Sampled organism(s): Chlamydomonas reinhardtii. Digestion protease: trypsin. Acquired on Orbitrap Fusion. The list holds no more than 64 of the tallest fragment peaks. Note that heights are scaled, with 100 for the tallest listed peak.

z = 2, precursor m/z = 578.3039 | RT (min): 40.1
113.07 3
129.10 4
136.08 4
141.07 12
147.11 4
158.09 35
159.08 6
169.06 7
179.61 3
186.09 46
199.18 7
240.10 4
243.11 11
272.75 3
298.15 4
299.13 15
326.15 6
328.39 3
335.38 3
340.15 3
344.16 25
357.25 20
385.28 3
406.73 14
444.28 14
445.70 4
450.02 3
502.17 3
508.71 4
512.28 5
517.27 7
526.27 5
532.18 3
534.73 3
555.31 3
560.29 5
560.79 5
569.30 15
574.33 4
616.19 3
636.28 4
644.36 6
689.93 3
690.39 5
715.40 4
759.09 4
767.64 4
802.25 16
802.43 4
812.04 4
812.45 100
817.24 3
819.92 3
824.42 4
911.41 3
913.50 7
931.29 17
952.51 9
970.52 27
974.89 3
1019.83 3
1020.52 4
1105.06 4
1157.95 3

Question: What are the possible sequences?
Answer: NAGTPAAESPLK
ID confidence: confident, 99%
Alternative assignments: none in contention

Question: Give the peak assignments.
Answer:
y1-H2O 129.10
internal-GT-H2O 141.07
y1 147.11
a2 158.09
internal-GT 159.08
b2-NH3 169.06
b2 186.09
b3 243.11
b4-H2O 326.15
b4 344.16
y3 357.25
y8^2 406.73
y4 444.28
y11-H2O^2 512.28
y5-H2O 555.31
p-H2O^2 569.30
y6 644.36
y7 715.40
y8 812.45
y9 913.50
y10-H2O 952.51
y10 970.52

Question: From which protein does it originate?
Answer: Uncharacterized protein (CHLRE_08g380201v5, A0A2K3DHZ1), residues 392 to 403.

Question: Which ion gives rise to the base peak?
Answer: The peak at m/z 812.45 is the ion y8, which here means the last 8 residues (PAAESPLK), charge 1+.